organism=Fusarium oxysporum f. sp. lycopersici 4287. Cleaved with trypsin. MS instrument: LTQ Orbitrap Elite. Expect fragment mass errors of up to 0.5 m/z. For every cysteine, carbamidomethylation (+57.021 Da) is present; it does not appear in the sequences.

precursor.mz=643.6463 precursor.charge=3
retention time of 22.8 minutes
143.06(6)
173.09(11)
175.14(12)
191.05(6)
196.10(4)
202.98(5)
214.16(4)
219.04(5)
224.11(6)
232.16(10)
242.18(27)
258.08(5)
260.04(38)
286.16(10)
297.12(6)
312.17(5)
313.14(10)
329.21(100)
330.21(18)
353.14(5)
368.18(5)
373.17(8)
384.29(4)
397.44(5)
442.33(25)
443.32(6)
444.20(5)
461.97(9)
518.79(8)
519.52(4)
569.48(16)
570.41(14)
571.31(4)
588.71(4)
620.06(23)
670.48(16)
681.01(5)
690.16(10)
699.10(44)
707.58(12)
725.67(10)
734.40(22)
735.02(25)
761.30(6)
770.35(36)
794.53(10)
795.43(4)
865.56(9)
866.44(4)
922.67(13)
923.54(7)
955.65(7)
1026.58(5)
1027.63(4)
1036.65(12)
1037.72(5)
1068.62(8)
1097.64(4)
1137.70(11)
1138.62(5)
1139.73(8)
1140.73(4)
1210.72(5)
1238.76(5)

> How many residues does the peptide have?
A total of 20 residues.

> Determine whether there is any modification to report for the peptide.
No modifications to list.

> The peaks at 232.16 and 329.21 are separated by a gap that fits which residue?
The residue mass of proline (P) is 97.05, which matches the gap of 97.05.

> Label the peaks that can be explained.
175.14 is y1+ | 232.16 is y2+ | 329.21 is y3+ | 442.33 is y4+ | 570.41 is y5+ | 707.58 is y6+ | 794.53 is y7+ | 865.56 is y8+ | 922.67 is y9+ | 461.97 is y9++ | 1036.65 is y10+ | 518.79 is y10++ | 1137.70 is y11+ | 569.48 is y11++ | 1238.76 is y12+ | 620.06 is y12++ | 670.48 is y13++ | 699.10 is y14++ | 734.40 is y15++ | 770.35 is y16++ | 173.09 is b2+ | 260.04 is b3+ | 214.16 is y2-H2O+ | 312.17 is y3-NH3+ | 725.67 is y15-H2O++ | 242.18 is b3-H2O+ | 373.17 is b4-H2O+ | 443.32 is y4+ M+1 | 571.31 is y5+ M+1 | 795.43 is y7+ M+1 | 866.44 is y8+ M+1 | 923.54 is y9+ M+1 | 1037.72 is y10+ M+1 | 1138.62 is y11+ M+1

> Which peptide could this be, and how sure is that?
DGSMAAGTTTNGASHKIPGR
Probability: 0.99
Close rivals: n/a

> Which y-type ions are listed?
y1, y2, y3, y4, y5, y6, y7, y8, y9, y10, y11, y12, y13, y14, y15 and y16.